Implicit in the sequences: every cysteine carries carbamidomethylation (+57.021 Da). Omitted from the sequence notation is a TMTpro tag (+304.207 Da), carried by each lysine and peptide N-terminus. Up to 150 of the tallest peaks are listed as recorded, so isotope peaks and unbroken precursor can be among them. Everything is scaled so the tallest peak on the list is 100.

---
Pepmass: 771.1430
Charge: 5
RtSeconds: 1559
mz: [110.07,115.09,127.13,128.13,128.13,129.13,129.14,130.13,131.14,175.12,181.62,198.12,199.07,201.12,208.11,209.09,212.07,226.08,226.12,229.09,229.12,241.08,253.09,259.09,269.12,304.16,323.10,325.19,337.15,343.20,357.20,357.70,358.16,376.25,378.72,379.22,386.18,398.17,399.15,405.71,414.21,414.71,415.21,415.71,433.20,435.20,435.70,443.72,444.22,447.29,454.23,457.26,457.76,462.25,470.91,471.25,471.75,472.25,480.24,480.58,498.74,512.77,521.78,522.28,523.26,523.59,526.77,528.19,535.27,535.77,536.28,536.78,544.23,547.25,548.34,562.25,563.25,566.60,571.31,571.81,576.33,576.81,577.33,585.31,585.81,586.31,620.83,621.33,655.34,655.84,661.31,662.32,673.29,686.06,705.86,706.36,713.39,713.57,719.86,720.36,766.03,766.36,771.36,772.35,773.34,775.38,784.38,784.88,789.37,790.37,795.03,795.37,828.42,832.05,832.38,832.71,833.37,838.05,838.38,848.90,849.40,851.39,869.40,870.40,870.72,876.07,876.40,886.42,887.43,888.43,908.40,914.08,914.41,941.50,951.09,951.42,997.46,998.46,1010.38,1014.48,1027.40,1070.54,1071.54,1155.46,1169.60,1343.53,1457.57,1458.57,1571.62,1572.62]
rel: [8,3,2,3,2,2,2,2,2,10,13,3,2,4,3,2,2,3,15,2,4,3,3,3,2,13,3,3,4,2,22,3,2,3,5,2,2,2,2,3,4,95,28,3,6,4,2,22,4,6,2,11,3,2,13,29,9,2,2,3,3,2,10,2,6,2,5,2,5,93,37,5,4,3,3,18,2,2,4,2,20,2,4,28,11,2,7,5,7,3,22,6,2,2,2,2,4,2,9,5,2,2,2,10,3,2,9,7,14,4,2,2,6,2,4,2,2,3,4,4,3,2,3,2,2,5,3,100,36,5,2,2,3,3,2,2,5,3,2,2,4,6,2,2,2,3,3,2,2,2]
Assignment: AAEHDLEVAS[Phospho]EEEQEREGSENNQPQVEEER [near certain, 99%]
Modifications: phosphorylation on S10
Molecular formula: C146[13C]7H241N44[15N]2O68P
Explained intensity: 80%
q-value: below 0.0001
Residues the ladder does not order: S10-E12, E13-N22
Ion assignments:
- y7, 886.42
- b5++, 414.71
- b7++, 535.77
- b7++ isotope, 536.28
- y7 isotope, 887.43
- b6++, 471.25
- b8++, 585.31
- b5++ isotope, 415.21
- y5, 661.31
- b4++, 357.20
- y7++, 443.72
- b3, 576.33
- y4, 562.25
- int(QP), 226.12
- y6, 789.37
- y2, 304.16
- b8++ isotope, 585.81
- y1, 175.12
- b11-H3PO4++, 719.86
- b12-H3PO4++, 784.38
- b6++ isotope, 471.75
- imm. H, 110.07
- b10-H3PO4++, 655.34
- b12-H3PO4++ isotope, 784.88
- b9++, 620.83
- b7, 1070.54
- y3, 433.20
- y5 isotope, 662.32
- b5, 828.42
- b2, 447.29
- y7 2nd isotope, 888.43
- b7-H2O++, 526.77
- b11-H3PO4++ isotope, 720.36
- y8-NH3, 997.46
- b9++ isotope, 621.33
- b7++ 2nd isotope, 536.78
- b3 isotope, 577.33
- y6 isotope, 790.37
- int(QER), 414.21
- int(DL-CO), 201.12
- y4-H2O, 544.23
- y7++ isotope, 444.22
- b13-H3PO4++, 848.90
- int(DL), 229.12
- y7-NH3++, 435.20
- b4, 713.39
- b13-H3PO4++ isotope, 849.40
- int(HD), 253.09
- b4++ isotope, 357.70
- y8-H2O++, 498.74
- int(QP-CO), 198.12
- y7-NH3, 869.40
- reporter ion, 128.13
- int(PQV), 325.19
- b1, 376.25
- b6, 941.50
- a3, 548.34
- b10-H3PO4++ isotope, 655.84
- b5++ 2nd isotope, 415.71
- y8-NH3 isotope, 998.46
- b5-H2O++, 405.71
- int(EE-H2O), 241.08
- int(EE), 259.09
- reporter ion, 130.13
- b7 isotope, 1071.54
- y4 isotope, 563.25
- b8++ 2nd isotope, 586.31
- b8, 1169.60
- y7-NH3++ isotope, 435.70
- int(NN), 229.09
- y7-NH3 isotope, 870.40
- y8, 1014.48
- b6++ 2nd isotope, 472.25
- y6-H2O++, 386.18
- reporter ion, 131.14
- int(PQVE), 454.23
- int(DLE), 358.16
- b6-H2O++, 462.25
- reporter ion, 127.13
- reporter ion, 128.13
- reporter ion, 129.13
- b12++, 833.37
- reporter ion, 129.14

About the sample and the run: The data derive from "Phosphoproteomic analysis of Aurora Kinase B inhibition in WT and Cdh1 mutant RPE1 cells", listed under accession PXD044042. Sample source (organism): Homo sapiens. Recorded for this sample: strain: RPE1; material: cells; tmt mix: wild type and Cdh1 mutant, barasertib and untreated. Digestion enzyme: trypsin. Peptides were fragmented with HCD and the spectra were recorded on Orbitrap Eclipse.